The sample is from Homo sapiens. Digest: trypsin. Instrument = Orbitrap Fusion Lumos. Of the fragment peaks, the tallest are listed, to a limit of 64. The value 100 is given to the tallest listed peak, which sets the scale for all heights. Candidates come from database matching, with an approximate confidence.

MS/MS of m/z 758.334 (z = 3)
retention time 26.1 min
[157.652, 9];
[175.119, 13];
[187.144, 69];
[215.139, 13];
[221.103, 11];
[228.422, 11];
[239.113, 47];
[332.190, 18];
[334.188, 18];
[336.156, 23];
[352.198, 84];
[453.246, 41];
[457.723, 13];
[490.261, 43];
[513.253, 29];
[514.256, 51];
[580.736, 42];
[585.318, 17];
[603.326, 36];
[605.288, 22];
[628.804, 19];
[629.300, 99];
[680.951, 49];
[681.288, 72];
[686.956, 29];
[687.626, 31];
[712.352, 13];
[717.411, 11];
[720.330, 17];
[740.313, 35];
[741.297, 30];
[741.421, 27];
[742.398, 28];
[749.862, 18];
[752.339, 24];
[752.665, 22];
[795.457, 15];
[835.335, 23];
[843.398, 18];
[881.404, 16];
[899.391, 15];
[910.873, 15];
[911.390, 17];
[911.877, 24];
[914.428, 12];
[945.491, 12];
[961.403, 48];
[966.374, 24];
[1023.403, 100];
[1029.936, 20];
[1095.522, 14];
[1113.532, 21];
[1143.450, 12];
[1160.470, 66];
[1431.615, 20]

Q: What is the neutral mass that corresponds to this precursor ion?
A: With 1.00728 as the proton mass, (m/z − 1.00728) × 3 = 2271.980 Da.

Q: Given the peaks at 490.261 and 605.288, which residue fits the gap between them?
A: Taking the difference yields 115.027, in agreement with aspartate (D), residue mass 115.027.

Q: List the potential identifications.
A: TLHTSTAMAAQHGMDDDGTGQK - 99%

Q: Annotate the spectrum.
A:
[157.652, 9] none;
[175.119, 13] none;
[187.144, 69] a2;
[215.139, 13] b2;
[221.103, 11] internal-HT-H2O;
[228.422, 11] none;
[239.113, 47] internal-HT;
[332.190, 18] y3;
[334.188, 18] b3-H2O;
[336.156, 23] none;
[352.198, 84] b3;
[453.246, 41] b4;
[457.723, 13] b9++;
[490.261, 43] y5;
[513.253, 29] none;
[514.256, 51] none;
[580.736, 42] y11++;
[585.318, 17] none;
[603.326, 36] none;
[605.288, 22] y6;
[628.804, 19] none;
[629.300, 99] none;
[680.951, 49] none;
[681.288, 72] none;
[686.956, 29] y20+++;
[687.626, 31] none;
[712.352, 13] b7;
[717.411, 11] none;
[720.330, 17] y7;
[740.313, 35] none;
[741.297, 30] none;
[741.421, 27] none;
[742.398, 28] none;
[749.862, 18] none;
[752.339, 24] parent-H2O+++;
[752.665, 22] parent-NH3+++;
[795.457, 15] none;
[835.335, 23] y8;
[843.398, 18] b8;
[881.404, 16] none;
[899.391, 15] none;
[910.873, 15] y18++;
[911.390, 17] none;
[911.877, 24] b18-H2O++;
[914.428, 12] b9;
[945.491, 12] none;
[961.403, 48] y19++;
[966.374, 24] y9;
[1023.403, 100] y10;
[1029.936, 20] y20++;
[1095.522, 14] b11-H2O;
[1113.532, 21] b11;
[1143.450, 12] y11-NH3;
[1160.470, 66] y11;
[1431.615, 20] none